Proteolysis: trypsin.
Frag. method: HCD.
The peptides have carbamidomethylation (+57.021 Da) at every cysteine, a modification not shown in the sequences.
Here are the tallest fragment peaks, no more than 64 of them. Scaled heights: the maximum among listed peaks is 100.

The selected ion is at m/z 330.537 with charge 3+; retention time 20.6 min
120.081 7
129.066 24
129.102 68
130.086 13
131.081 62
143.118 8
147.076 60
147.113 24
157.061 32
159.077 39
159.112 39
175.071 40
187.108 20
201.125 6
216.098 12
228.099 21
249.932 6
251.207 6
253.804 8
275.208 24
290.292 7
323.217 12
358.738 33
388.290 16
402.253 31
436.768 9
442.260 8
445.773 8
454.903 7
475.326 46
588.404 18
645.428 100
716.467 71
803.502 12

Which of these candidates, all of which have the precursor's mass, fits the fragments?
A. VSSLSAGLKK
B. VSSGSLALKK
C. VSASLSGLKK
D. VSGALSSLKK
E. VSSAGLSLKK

The answer is E, VSSAGLSLKK. The b and y ion matches total 9 for A, 9 for B, 9 for C, 8 for D and 13 for E.

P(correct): 99%
What each peak is:
147.113  y(1)
275.208  y(2)
388.290  y(3)
475.326  y(4)
588.404  y(5)
645.428  y(6)
323.217  y(6)^2
716.467  y(7)
358.738  y(7)^2
803.502  y(8)
402.253  y(8)^2
445.773  y(9)^2
187.108  b(2)
129.102  y(1)-H2O
130.086  y(1)-NH3
436.768  y(9)-H2O^2
159.112  a(2)
129.066  AG internal
131.081  SA-CO internal
147.076  SS-CO internal
157.061  SS-H2O internal
159.077  SA internal
175.071  SS internal
201.125  LS internal
216.098  SAG internal